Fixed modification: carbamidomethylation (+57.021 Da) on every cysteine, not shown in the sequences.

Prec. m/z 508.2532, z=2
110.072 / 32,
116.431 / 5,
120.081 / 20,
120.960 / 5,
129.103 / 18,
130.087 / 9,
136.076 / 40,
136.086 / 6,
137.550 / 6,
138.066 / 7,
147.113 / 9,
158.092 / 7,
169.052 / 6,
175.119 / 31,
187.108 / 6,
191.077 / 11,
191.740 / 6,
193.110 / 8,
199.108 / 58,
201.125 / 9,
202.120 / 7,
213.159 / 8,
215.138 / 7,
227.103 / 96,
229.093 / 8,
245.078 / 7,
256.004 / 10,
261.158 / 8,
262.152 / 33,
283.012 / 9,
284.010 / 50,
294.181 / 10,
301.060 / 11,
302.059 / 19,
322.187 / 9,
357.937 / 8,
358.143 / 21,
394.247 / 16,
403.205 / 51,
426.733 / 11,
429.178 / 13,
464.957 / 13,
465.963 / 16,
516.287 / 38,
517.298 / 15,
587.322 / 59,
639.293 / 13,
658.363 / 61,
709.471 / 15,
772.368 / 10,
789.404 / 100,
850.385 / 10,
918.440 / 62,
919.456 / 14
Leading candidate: PEMAALGGGGR (0.99)
PTMs: none
Monoisotopic mass: 1014.4917 Da
From protein: Neurogenic locus notch homolog protein 1 (NOTCH1, P46531)
Location: 2253-2263
Measured neutral mass: 1014.492 Da
Residues the ladder does not order: none
Fragment ions:
ion	m/z
y9	789.404
b2	227.103
y10	918.440
y8	658.363
y7	587.322
a2	199.108
y5	403.205
y6	516.287
y1	175.119
b3	358.143
b4	429.178
int(GGGG)	229.093
y1-NH3	158.092

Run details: Organism of origin: Homo sapiens. Enzymatic digestion was performed using trypsin. Fragmentation method: HCD.